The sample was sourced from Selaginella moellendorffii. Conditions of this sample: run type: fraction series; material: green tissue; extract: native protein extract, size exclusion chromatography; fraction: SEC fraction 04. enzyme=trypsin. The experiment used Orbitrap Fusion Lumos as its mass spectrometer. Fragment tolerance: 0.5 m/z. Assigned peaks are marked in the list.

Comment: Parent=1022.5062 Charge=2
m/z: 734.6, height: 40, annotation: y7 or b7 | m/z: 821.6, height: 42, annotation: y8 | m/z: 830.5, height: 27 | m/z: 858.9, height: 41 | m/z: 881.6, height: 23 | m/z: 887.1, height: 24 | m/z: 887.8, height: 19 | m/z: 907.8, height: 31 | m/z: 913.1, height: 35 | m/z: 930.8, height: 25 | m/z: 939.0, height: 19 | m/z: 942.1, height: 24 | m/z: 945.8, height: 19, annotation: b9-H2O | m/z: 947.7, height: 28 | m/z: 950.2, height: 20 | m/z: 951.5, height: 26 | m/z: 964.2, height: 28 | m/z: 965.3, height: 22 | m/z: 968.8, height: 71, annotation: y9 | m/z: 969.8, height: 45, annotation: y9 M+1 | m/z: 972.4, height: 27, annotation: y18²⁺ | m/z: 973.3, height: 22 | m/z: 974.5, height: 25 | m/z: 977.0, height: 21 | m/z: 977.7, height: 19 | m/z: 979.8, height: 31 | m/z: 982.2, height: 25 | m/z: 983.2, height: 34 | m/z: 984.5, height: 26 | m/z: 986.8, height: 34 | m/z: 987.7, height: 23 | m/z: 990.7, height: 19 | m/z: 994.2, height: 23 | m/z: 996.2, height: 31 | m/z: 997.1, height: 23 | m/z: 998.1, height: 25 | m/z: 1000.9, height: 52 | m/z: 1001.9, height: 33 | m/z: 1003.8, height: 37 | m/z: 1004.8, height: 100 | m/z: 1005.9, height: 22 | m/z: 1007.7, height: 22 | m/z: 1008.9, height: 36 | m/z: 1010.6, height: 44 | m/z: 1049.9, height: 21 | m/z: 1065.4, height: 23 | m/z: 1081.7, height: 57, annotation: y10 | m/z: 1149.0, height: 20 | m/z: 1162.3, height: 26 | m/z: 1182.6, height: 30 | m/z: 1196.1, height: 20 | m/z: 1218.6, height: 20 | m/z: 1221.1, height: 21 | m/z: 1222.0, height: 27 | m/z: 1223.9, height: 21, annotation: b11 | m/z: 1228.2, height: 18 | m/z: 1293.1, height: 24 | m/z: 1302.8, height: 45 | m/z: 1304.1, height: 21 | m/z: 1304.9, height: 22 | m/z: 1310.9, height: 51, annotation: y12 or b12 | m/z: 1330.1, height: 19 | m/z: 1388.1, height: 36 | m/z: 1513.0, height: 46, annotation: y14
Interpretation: TGLLFSDQTLFSGDQASTR
P(correct): 0.99
Formula: C88H138N24O32; Monoisotopic mass: 2042.9909 Da; Mass error: +3.4 ppm; Matched intensity: 22%; Taxon: Selaginella moellendorffii; Neutral mass: 2042.998 Da